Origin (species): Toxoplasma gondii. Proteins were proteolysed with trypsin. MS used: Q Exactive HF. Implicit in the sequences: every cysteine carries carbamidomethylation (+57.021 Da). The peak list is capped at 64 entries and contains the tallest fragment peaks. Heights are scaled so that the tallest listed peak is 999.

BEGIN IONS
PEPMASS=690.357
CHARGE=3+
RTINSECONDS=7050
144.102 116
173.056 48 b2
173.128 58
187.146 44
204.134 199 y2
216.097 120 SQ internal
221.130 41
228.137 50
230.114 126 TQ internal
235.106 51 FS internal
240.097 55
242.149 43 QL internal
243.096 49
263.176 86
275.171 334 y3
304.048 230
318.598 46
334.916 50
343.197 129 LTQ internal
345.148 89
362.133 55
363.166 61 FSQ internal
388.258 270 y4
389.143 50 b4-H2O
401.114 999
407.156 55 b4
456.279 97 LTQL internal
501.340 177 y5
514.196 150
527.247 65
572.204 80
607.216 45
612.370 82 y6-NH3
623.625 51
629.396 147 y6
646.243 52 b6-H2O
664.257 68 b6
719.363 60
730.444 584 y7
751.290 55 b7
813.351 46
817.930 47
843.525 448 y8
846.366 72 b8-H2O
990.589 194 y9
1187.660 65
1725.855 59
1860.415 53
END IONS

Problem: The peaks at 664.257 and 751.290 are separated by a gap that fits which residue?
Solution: The gap comes to 87.033. The residue that fits is serine (S), residue mass 87.032.

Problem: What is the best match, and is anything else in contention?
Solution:
* GDFSQESINTFLTQLLAGK: 0.99

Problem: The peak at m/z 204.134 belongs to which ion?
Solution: The peak at m/z 204.134 is the ion y2, which here means the last 2 residues (GK), charge 1+.

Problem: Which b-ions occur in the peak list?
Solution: b2, b4, b6 and b7.

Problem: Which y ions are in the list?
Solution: y2, y3, y4, y5, y6, y7, y8 and y9.